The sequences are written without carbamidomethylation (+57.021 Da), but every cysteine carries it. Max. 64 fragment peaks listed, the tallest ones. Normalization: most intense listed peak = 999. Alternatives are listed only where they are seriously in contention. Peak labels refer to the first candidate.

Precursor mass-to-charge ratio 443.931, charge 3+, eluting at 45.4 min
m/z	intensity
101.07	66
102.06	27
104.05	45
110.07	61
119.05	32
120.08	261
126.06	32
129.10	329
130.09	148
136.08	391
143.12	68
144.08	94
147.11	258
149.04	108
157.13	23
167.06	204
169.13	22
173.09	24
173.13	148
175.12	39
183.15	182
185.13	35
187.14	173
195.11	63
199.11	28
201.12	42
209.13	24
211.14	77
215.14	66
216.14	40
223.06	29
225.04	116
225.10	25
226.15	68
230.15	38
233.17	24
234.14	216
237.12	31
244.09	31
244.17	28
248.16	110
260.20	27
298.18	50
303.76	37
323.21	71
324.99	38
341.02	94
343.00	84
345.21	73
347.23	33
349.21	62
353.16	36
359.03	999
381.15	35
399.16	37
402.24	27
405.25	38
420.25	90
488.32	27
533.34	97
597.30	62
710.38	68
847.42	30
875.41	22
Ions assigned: y1 +K (147.11); y2 +T (248.16); y3 +T (349.21); y4 +A (420.25); b2 +KP (226.15); b3 +P (323.21); b5 +PI (533.34); y1-H2O (129.10); y1-NH3 (130.09); y2-H2O (230.15); y4-H2O (402.24); b2-NH3 (209.13); internal-PPPI (405.25); immonium Y (136.08)
Top candidate: KPPPIYTLATTK
Chance of being right: 99%
Explained intensity: 29% | Backbone bonds with an ion: 7 of 11 | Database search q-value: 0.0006 | Protein match: Fatty acyl-CoA reductase (Sgp, Q9VLJ7) | Protein positions: 310-321

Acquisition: The sample material stems from Drosophila melanogaster. Proteins were subjected to digestion with trypsin. Instrument = Q Exactive; fragmentation = HCD.